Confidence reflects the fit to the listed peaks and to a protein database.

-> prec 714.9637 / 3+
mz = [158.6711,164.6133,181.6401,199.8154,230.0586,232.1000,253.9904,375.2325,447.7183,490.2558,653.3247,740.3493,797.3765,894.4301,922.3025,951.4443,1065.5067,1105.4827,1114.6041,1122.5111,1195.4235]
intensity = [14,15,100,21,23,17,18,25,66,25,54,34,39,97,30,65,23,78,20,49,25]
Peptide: C(cam)NGQDMSEVGNGPGSYDISR, probability 0.99
Modifications: carbamidomethylation on C1 | Molecular formula: C84H131N27O35S2 | Error: -2.3 ppm | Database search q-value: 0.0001 | Protein: Iron transporter FTH1 (FTH1, P38310) | Location: 325-344 | Precursor neutral mass: 2141.869 Da | Order not fixed by the main ion series: C1-E8, I18-R20
Fragment assignments:
  894.43 y8
  1105.48 y11-NH3
  447.72 y8^2
  951.44 y9
  653.32 y5
  1122.51 y11
  797.38 y7
  740.35 y6
  922.30 b8
  375.23 y3
  490.26 y4
  1065.51 y10

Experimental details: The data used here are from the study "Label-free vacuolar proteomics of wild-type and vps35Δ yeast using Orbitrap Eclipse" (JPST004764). organism=Saccharomyces cerevisiae. Sample details: strain: BY4741; material: isolated vacuoles; genotype: vps35 deletion; time: stationary phase. The digestion used trypsin. The spectra come from Orbitrap Eclipse, and fragmentation was by HCD.